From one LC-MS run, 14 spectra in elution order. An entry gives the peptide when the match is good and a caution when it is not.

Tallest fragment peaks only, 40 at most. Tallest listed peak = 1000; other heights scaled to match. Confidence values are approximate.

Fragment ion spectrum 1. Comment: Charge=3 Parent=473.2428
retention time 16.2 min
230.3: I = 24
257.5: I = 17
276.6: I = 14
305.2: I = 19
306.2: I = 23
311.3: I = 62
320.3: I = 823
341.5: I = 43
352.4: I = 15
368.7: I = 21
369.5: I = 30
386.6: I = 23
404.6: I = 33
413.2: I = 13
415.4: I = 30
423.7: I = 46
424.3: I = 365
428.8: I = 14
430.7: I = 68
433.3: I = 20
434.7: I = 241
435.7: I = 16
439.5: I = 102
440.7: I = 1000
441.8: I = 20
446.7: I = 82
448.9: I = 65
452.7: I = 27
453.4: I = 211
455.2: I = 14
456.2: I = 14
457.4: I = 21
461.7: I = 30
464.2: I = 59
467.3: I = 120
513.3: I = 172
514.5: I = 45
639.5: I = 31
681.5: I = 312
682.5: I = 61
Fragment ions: y5+ = 513.3, y7+ = 681.5, b6++ = 453.4, b4-H3PO4+ = 639.5, b4-H3PO4++ = 320.3, b5-H3PO4++ = 368.7, b6-H3PO4++ = 404.6, precursor-H3PO4+++ = 440.7, precursor-H2O+++ = 467.3, y5+ isotope = 514.5, y7+ isotope = 682.5
Match: [+229.1629]-RPSS[+79.9663]PAPGPSR
Match probability: 0.75
Other possibilities: [+229.1629]-RPS[+79.9663]SPAPGPSR (confidence 0.25)
Too few site-determining ions to place the modification firmly.
Observed mass: 1416.707 Da

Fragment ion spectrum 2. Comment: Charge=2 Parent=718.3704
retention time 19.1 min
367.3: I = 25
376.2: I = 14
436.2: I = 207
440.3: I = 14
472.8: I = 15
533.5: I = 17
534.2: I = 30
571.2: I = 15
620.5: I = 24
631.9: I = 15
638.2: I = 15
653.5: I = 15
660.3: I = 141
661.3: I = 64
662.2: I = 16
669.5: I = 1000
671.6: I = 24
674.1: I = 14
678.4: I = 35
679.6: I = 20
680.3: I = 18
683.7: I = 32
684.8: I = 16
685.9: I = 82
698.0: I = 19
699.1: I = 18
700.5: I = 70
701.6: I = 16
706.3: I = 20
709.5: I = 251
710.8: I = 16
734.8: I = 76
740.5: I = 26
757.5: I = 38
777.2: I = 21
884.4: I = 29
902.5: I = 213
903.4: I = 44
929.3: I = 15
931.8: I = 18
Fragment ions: y7+ = 902.5, b1+ = 367.3, b2+ = 534.2, y7-H2O+ = 884.4, b2-H3PO4+ = 436.2, b5-H2O+ = 757.5, a4+ = 660.3, precursor-H3PO4++ = 669.5, precursor-H2O++ = 709.5, y7+ isotope = 903.4
Match: [+229.1629]-HS[+79.9663]PGSPSTK[+229.1629]
Match probability: 0.95
Theoretical neutral mass: 1434.7274 Da
Observed mass: 1434.726 Da

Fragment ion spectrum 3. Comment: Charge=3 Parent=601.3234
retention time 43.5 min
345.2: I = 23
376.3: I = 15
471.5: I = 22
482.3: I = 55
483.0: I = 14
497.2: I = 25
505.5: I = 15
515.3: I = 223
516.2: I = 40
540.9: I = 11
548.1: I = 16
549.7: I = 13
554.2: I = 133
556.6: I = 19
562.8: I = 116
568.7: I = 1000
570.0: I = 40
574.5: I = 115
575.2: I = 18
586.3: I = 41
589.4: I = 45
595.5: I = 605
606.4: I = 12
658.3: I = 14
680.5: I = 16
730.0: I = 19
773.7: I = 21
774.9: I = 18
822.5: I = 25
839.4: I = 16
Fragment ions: y4++ = 482.3, b1+ = 345.2, y3-NH3+ = 589.4, b3-H3PO4+ = 515.3, precursor-H3PO4+++ = 568.7, b3-H3PO4+ isotope = 516.2
Match: [+229.1629]-DTS[+79.9663]PEK[+229.1629]TEK[+229.1629]
Match probability: 0.90
Other possibilities: [+229.1629]-DT[+79.9663]SPEK[+229.1629]TEK[+229.1629] (confidence 0.10)
Too few site-determining ions to place the modification firmly.
Theoretical neutral mass: 1800.9479 Da
Observed mass: 1800.948 Da

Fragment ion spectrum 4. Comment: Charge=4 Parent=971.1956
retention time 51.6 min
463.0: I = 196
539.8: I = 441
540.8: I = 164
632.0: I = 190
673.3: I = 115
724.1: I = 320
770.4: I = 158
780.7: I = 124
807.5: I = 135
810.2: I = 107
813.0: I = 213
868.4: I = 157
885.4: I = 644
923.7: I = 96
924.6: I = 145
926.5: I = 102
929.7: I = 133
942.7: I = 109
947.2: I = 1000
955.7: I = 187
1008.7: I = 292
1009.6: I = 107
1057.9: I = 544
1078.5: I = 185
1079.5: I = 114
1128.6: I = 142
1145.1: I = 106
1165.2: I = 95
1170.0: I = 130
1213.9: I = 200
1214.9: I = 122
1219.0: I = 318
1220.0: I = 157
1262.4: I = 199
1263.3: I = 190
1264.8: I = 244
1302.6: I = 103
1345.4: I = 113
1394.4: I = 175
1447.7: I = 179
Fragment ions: y7+ = 673.3, y8+ = 770.4, y10+ = 924.6, y10++ = 463.0, y12+ = 1078.5, y12++ = 539.8, y14++ = 632.0, y12+ isotope = 1079.5
Match: [+229.1629]-RDSDM[+15.9949]ASHIQQPGGHGNPGPAPS[+79.9663]PSPGPGPGPGASER
Match probability: 0.65
Other possibilities: [+229.1629]-RDSDM[+15.9949]ASHIQQPGGHGNPGPAPSPS[+79.9663]PGPGPGPGASER (confidence 0.10); [+229.1629]-RDSDM[+15.9949]AS[+79.9663]HIQQPGGHGNPGPAPSPSPGPGPGPGASER (confidence 0.10); [+229.1629]-RDS[+79.9663]DM[+15.9949]ASHIQQPGGHGNPGPAPSPSPGPGPGPGASER (confidence 0.05)
Too few site-determining ions to place the modification firmly.
Observed mass: 3880.753 Da

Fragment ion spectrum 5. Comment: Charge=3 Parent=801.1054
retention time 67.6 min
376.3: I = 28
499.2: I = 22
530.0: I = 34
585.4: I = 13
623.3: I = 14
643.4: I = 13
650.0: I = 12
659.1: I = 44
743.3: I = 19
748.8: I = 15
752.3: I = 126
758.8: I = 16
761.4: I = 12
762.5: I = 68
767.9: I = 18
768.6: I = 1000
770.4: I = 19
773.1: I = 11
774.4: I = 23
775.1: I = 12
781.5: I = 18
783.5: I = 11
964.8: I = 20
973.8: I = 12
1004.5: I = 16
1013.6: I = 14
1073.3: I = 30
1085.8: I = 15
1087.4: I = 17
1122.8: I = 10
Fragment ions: y1+ = 376.3, y5++ = 530.0, y7++ = 659.1, b11-H3PO4++ = 964.8, precursor-H3PO4+++ = 768.6
Match: [+229.1629]-ES[+79.9663]SK[+229.1629]DEEPLK[+229.1629]DK[+229.1629]
Match probability: 0.50
Other possibilities: [+229.1629]-ESS[+79.9663]K[+229.1629]DEEPLK[+229.1629]DK[+229.1629] (confidence 0.40)
Too few site-determining ions to place the modification firmly.
Observed mass: 2400.294 Da

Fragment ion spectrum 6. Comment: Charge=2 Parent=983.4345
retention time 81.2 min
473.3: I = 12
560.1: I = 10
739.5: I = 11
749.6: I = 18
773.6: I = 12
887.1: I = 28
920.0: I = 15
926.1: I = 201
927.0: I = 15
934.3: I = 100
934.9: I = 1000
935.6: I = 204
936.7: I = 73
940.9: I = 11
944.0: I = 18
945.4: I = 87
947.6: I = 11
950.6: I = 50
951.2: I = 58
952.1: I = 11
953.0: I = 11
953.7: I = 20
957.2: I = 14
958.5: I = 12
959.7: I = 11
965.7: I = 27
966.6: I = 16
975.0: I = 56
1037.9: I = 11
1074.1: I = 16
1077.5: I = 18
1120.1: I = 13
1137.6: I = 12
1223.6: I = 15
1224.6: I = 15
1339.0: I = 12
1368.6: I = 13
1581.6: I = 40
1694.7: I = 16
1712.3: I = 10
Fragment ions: b6+ = 950.6, precursor-H3PO4++ = 934.9
Match: [+229.1629]-EQMMNSSVSS[+79.9663]GSGSLR
Match probability: 0.30
Other possibilities: [+229.1629]-EQMMNSSVSSGS[+79.9663]GSLR (confidence 0.30); [+229.1629]-EQMMNSSVSSGSGS[+79.9663]LR (confidence 0.25)
Too few site-determining ions to place the modification firmly.
Observed mass: 1964.854 Da

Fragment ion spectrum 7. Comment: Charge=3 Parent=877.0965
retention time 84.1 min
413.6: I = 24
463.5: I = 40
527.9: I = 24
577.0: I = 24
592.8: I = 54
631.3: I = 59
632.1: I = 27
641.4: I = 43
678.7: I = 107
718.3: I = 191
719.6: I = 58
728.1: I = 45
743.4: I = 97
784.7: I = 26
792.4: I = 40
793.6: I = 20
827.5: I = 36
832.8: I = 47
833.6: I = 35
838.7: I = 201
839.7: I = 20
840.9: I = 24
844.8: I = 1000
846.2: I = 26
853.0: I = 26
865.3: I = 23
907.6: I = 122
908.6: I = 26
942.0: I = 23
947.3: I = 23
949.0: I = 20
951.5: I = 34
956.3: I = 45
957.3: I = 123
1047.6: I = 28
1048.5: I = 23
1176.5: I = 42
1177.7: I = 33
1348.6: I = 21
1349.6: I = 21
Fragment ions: y6+ = 631.3, y7+ = 718.3, y10+ = 1047.6, y11+ = 1176.5, y13+ = 1348.6, b6++ = 577.0, b7++ = 641.4, b5-H3PO4++ = 463.5, b6-H3PO4++ = 527.9, b7-H3PO4++ = 592.8, b9-H3PO4++ = 678.7, b10-H3PO4++ = 743.4, b11-H3PO4++ = 793.6, b13-H3PO4++ = 907.6, precursor-H3PO4+++ = 844.8, y6+ isotope = 632.1, y11+ isotope = 1177.7, y13+ isotope = 1349.6
Match: [+229.1629]-K[+229.1629]VAS[+79.9663]VEEGDETLDSPGSQSR
Match probability: 0.99
Theoretical neutral mass: 2628.2686 Da
Observed mass: 2628.268 Da

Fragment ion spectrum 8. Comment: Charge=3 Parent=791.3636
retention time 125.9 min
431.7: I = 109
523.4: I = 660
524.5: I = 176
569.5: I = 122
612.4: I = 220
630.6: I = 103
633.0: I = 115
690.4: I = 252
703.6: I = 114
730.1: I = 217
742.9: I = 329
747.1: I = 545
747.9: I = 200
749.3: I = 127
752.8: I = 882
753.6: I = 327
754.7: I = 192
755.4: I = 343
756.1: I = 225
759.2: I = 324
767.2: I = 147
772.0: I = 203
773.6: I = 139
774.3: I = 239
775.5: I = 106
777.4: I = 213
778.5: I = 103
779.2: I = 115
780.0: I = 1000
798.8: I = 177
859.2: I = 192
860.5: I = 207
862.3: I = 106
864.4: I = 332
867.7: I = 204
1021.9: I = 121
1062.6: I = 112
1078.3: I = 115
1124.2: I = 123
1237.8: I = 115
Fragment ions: y5+ = 523.4, y6+ = 690.4, y7+ = 777.4, y8+ = 864.4, y12++ = 612.4, b6+ = 860.5, precursor-H3PO4+++ = 759.2, y5+ isotope = 524.5, y7+ isotope = 778.5
Match: [+229.1629]-LPSYGLC[+57.0215]ESGNTSSS[+79.9663]PPGPR
Match probability: 0.70
Other possibilities: [+229.1629]-LPSYGLC[+57.0215]ESGNTSS[+79.9663]SPPGPR (confidence 0.15)
Too few site-determining ions to place the modification firmly.
Observed mass: 2371.069 Da

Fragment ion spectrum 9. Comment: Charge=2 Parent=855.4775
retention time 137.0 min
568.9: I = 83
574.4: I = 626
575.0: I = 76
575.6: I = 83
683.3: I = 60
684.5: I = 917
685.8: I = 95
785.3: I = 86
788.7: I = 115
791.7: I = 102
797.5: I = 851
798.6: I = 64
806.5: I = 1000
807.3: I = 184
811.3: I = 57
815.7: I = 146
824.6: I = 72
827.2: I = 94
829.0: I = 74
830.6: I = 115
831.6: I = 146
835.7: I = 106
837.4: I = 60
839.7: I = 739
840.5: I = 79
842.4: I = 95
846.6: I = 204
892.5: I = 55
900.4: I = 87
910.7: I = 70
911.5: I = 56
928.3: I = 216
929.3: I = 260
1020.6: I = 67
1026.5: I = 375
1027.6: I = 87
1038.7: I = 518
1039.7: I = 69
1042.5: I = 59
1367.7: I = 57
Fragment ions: y3+ = 574.4, y5+ = 842.4, y6+ = 929.3, y7+ = 1026.5, y10+ = 1367.7, b4+ = 684.5, y6-H3PO4+ = 831.6, b8-H3PO4+ = 1038.7, precursor-H3PO4++ = 806.5, precursor-H2O++ = 846.6, y7+ isotope = 1027.6, b8-H3PO4+ isotope = 1039.7
Match: [+229.1629]-LLLDPSST[+79.9663]PTK[+229.1629]
Match probability: 0.75
Other possibilities: [+229.1629]-LLLDPSS[+79.9663]TPTK[+229.1629] (confidence 0.20)
Too few site-determining ions to place the modification firmly.
Observed mass: 1708.940 Da

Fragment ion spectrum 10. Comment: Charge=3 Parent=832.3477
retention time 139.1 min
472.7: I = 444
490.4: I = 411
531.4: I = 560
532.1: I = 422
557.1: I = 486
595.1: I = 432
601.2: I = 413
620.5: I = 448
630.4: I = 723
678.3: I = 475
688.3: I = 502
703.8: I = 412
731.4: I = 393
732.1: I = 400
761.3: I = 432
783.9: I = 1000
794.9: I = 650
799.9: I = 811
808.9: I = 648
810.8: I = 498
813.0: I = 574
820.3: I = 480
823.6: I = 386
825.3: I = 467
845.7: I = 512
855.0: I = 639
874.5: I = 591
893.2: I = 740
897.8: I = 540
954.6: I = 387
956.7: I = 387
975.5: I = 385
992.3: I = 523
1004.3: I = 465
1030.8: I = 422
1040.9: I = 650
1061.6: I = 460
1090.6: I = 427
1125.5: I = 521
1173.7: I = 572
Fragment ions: y5+ = 490.4, y9+ = 992.3, b4+ = 630.4, b5+ = 731.4, b9+ = 1061.6, b14++ = 874.5, b19++ = 1125.5, b16-H3PO4++ = 954.6, precursor-H3PO4+++ = 799.9
Match: [+229.1629]-VSDVTSSGVQS[+79.9663]FDEEEGDANN
Match probability: 0.65
Other possibilities: [+229.1629]-VSDVTS[+79.9663]SGVQSFDEEEGDANN (confidence 0.10); [+229.1629]-VSDVTSS[+79.9663]GVQSFDEEEGDANN (confidence 0.10)
Too few site-determining ions to place the modification firmly.
Observed mass: 2494.021 Da

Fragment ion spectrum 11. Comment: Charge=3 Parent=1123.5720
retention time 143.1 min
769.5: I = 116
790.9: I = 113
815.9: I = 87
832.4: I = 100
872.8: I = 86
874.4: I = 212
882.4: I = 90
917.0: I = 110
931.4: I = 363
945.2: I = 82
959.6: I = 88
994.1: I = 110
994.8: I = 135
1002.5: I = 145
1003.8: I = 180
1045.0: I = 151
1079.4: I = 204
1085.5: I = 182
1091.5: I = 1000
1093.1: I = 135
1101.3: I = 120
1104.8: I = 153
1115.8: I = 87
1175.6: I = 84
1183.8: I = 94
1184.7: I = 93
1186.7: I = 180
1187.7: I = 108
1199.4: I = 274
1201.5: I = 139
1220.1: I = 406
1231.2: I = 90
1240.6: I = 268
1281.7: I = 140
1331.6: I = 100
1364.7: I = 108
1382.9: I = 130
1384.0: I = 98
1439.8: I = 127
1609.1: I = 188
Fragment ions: y6+ = 931.4, y7+ = 1002.5, y8+ = 1115.8, y9+ = 1186.7, y11+ = 1382.9, y12+ = 1439.8, y18++ = 1045.0, y21++ = 1199.4, b9+ = 1281.7, b6-H3PO4+ = 874.4, b13-H3PO4++ = 832.4, b16-H3PO4++ = 945.2, b16++ or y17++ = 994.1, b10-H2O+ or y11-H2O+ = 1364.7, y9+ isotope = 1187.7, y11+ isotope = 1384.0
Match: [+229.1629]-SEEETS[+79.9663]PLVTHQNPAGPVAIAPELESK[+229.1629]
Match probability: 0.65
Other possibilities: [+229.1629]-SEEET[+79.9663]SPLVTHQNPAGPVAIAPELESK[+229.1629] (confidence 0.10); [+229.1629]-S[+79.9663]EEETSPLVTHQNPAGPVAIAPELESK[+229.1629] (confidence 0.10)
Too few site-determining ions to place the modification firmly.
Observed mass: 3367.694 Da

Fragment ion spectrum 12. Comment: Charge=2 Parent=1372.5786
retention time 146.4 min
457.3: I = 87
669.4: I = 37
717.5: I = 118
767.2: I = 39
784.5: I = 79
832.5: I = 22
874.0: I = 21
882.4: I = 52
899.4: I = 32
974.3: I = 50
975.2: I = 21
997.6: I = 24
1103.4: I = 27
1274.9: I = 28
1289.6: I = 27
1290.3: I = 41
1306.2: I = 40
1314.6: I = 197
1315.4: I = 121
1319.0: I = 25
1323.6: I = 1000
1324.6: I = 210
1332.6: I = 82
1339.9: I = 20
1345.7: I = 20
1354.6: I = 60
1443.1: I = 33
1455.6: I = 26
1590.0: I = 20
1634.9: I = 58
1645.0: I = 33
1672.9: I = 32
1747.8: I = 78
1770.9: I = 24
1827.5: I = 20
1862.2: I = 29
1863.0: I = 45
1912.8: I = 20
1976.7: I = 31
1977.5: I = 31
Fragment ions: y6+ = 717.5, y7+ = 832.5, y9+ = 974.3, y10+ = 1103.4, y11+ = 1289.6, y15+ = 1634.9, y16+ = 1747.8, y17+ = 1863.0, b5+ = 767.2, b6+ = 882.4, b7+ = 997.6, b12+ = 1455.6, b14+ = 1770.9, b16+ = 1912.8, b3-H3PO4+ = 457.3, b5-H3PO4+ = 669.4, b6-H3PO4+ = 784.5, b7-H3PO4+ = 899.4, b14-H3PO4+ = 1672.9, precursor-H3PO4++ = 1323.6, y9+ isotope = 975.2
Match: [+229.1629]-SAS[+79.9663]PDDDLGSSNWEAADLGNEER
Match probability: 0.75
Other possibilities: [+229.1629]-S[+79.9663]ASPDDDLGSSNWEAADLGNEER (confidence 0.10)
Too few site-determining ions to place the modification firmly.
Observed mass: 2743.143 Da

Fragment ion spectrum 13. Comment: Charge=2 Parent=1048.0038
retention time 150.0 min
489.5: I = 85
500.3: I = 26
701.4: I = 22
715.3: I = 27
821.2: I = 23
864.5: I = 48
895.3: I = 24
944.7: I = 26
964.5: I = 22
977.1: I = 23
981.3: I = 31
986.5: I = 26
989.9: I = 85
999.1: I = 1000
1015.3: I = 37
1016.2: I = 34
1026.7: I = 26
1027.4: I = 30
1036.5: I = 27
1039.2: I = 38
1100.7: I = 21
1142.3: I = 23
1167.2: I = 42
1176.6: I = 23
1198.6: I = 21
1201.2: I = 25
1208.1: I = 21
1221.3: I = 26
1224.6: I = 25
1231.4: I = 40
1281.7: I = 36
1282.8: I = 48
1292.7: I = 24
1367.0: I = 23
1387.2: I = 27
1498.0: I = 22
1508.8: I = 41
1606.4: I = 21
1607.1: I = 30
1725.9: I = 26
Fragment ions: y2+ = 489.5, y5+ = 864.5, y7+ = 1036.5, y10+ = 1281.7, b10+ = 1231.4, b3-H3PO4+ = 500.3, b13-H3PO4+ = 1508.8, precursor-H3PO4++ = 999.1
Match: [+229.1629]-S[+79.9663]NSSEASSGDFLDLK[+229.1629]
Match probability: 0.40
Other possibilities: [+229.1629]-SNS[+79.9663]SEASSGDFLDLK[+229.1629] (confidence 0.40); [+229.1629]-SNSS[+79.9663]EASSGDFLDLK[+229.1629] (confidence 0.05)
Too few site-determining ions to place the modification firmly.
Observed mass: 2093.993 Da

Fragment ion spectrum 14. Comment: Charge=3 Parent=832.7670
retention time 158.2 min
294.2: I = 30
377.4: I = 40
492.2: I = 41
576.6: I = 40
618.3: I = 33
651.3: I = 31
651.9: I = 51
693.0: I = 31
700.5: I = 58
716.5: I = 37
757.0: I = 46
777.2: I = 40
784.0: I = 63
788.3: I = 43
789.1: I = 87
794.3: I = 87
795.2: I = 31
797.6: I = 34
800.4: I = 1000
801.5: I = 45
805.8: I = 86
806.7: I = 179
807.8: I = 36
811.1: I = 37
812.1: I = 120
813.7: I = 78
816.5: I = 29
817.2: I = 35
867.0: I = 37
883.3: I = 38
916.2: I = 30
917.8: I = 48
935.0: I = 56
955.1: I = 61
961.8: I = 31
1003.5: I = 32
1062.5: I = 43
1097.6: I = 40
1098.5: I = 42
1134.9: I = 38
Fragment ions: y8++ = 700.5, b1+ = 377.4, b2+ = 492.2, b5+ = 883.3, b7+ = 1097.6, y8-H3PO4++ = 651.3, b10-H3PO4++ = 805.8, precursor-H3PO4+++ = 800.4
Match: [+229.1629]-FDLYDVDSK[+229.1629]S[+79.9663]PDLSK[+229.1629]
Match probability: 0.85
Other possibilities: [+229.1629]-FDLYDVDS[+79.9663]K[+229.1629]SPDLSK[+229.1629] (confidence 0.10)
Too few site-determining ions to place the modification firmly.
Theoretical neutral mass: 2495.2805 Da
Observed mass: 2495.279 Da

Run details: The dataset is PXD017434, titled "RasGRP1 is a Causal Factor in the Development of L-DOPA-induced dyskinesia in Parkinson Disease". Origin (species): Mus musculus. Sample details: material: striatum; treatment: L-DOPA; extract: phosphopeptide enrichment (Fe-NTA). Digestion was done with trypsin. Instrument used: Orbitrap Fusion. Fragmentation used: CID. Fragments were measured at unit resolution, so match them within 0.5 m/z.